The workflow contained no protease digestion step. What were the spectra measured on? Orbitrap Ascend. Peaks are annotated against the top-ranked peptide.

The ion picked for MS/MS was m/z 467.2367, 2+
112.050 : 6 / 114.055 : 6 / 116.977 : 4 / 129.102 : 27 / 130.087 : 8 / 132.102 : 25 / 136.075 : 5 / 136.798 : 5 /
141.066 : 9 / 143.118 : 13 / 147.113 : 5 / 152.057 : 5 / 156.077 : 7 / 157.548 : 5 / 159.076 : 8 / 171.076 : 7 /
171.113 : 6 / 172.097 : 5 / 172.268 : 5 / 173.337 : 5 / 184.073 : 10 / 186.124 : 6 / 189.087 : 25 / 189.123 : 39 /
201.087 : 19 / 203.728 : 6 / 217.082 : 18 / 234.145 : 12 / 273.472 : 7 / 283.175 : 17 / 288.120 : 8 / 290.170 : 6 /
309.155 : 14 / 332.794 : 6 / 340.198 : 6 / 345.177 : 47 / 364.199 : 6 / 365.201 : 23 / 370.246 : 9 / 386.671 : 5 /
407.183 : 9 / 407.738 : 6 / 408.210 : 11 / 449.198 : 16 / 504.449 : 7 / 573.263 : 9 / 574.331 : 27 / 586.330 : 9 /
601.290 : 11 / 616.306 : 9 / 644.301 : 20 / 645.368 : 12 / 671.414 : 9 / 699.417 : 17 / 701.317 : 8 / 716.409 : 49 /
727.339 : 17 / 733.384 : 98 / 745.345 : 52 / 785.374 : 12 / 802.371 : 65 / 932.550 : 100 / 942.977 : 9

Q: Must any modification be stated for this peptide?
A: Nope.

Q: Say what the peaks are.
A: 132.102 [y1 +L], 189.123 [y2 +G], 290.170 [y3 +T], 733.384 [y7], 201.087 [b2 +AE], 288.120 [b3 +S], 573.263 [b5 +RE], 644.301 [b6 +A], 745.345 [b7 +T], 802.371 [b8 +G], 171.113 [y2-H2O], 727.339 [b7-H2O], 616.306 [a6]

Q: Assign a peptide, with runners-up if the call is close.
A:
1. AESREATGL (99%)

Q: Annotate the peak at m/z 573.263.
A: What appears at m/z 573.263 is b5, namely the first 5 residues (AESRE), charge 1+.

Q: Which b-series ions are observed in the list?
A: b2, b3, b5, b6, b7 and b8.

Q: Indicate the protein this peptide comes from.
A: Zinc finger protein with KRAB and SCAN domains 1 (ZKSCAN1, P17029), residues 4 to 12.